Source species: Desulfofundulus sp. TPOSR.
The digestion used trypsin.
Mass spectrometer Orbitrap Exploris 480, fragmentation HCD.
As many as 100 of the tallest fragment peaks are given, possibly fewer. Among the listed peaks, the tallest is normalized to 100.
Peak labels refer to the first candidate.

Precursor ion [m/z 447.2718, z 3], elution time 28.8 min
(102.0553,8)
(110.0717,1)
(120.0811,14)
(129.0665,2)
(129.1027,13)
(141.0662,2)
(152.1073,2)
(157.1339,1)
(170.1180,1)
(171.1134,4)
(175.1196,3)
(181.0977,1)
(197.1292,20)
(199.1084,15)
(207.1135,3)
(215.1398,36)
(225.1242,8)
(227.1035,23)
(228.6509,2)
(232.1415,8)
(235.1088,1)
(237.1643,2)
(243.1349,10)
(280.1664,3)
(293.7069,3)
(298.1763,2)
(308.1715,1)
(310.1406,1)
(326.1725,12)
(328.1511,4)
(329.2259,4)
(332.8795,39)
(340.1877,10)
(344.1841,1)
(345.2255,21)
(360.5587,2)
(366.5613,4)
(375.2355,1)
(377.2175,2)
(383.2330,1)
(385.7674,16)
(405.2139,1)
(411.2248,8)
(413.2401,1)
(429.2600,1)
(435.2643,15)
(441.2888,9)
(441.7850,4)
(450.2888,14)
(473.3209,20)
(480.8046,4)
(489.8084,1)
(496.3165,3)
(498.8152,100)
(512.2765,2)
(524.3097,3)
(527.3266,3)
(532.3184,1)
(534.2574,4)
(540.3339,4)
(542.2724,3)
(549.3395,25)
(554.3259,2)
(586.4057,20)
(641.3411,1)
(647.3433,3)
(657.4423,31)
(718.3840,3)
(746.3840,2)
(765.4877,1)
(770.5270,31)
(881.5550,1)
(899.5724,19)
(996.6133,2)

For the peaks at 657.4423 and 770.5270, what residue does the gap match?
The residue matching the gap of 113.0847 is leucine or isoleucine (L/I), residue mass 113.0841.

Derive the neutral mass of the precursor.
1338.794 Da. Working: subtract the proton mass 1.00728 from the m/z, then multiply by 3.

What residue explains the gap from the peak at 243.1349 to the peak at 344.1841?
A difference of 101.0492 is observed; it matches threonine (T), residue mass 101.0477.

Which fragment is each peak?
175.12 → y1
232.14 → y2
345.23 → y3
473.32 → y4
237.16 → y4^2+
586.41 → y5
293.71 → y5^2+
657.44 → y6
329.23 → y6^2+
770.53 → y7
385.77 → y7^2+
899.57 → y8
450.29 → y8^2+
498.82 → y9^2+
332.88 → y9^3+
549.34 → y10^2+
366.56 → y10^3+
243.13 → b2
344.18 → b3
228.65 → y4-NH3^2+
881.56 → y8-H2O
489.81 → y9-H2O^2+
540.33 → y10-H2O^2+
225.12 → b2-H2O
326.17 → b3-H2O
102.06 → a1
215.14 → a2
171.11 → internal LG
181.10 → internal TP-H2O
199.11 → internal TP
227.10 → internal PE
310.14 → internal TPE-H2O
328.15 → internal TPE
340.19 → internal PEL
411.22 → internal PELA
524.31 → internal PELAL

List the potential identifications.
ELTPELALKLGR
Confidence: 99%
Competing matches: none